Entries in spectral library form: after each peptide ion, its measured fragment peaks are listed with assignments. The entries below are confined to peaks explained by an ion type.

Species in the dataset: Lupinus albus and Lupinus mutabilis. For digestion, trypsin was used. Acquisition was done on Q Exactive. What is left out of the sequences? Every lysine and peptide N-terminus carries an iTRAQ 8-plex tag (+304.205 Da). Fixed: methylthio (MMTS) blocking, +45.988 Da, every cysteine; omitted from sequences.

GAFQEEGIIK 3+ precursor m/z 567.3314
305.212 187 cleaved tag
362.234 154 b1
433.271 488 b2
451.318 999 y1
564.400 568 y2
580.340 306 b3
708.397 292 b4
734.508 140 y4
837.441 198 b5
966.482 91 b6
1023.505 427 b7
Match probability: 99%

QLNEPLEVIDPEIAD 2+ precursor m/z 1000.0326
185.126 214 internal IA
305.212 68 cleaved tag
340.188 547 internal EPL
411.225 156 internal PEIA
433.271 372 b1
455.217 184 internal IDPE
526.252 126 y5-H2O
544.267 341 y5
546.354 220 b2
660.394 253 b3
667.369 104 internal PLEVID
761.447 100 a4
789.440 999 b4
1128.621 829 b7
1227.687 639 b8
1340.773 472 b9
1455.798 939 b10
1681.887 78 b12
Match probability: 99%

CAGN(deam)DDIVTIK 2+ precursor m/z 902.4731
305.212 438 cleaved tag
451.318 999 y1
525.241 193 b2
564.403 233 y2
582.264 149 b3
665.449 281 y3
697.294 420 b4
812.314 199 b5
927.348 449 b6
1040.428 280 b7
1107.655 218 y7
1139.500 289 b8
Match probability: 98%

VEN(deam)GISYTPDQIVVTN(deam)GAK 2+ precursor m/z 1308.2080
305.214 144 cleaved tag
341.148 116 internal PDQ
376.286 63 a1
404.282 389 b1
451.318 366 y1
522.354 75 y2
533.325 389 b2
579.378 922 y3
648.351 999 b3
694.401 409 y4
705.374 114 b4
790.464 68 a5
795.447 307 y5
818.456 164 b5
894.516 261 y6
993.589 150 y7
1068.550 135 b7
1151.582 179 b8-H2O
1169.597 368 b8
1299.197 249 precursor-H2O++
1381.663 151 b10
1446.810 184 y11
1509.724 127 b11
1622.831 108 b12
1721.875 113 b13
1968.025 190 y16
2036.992 144 b16
Match probability: 99%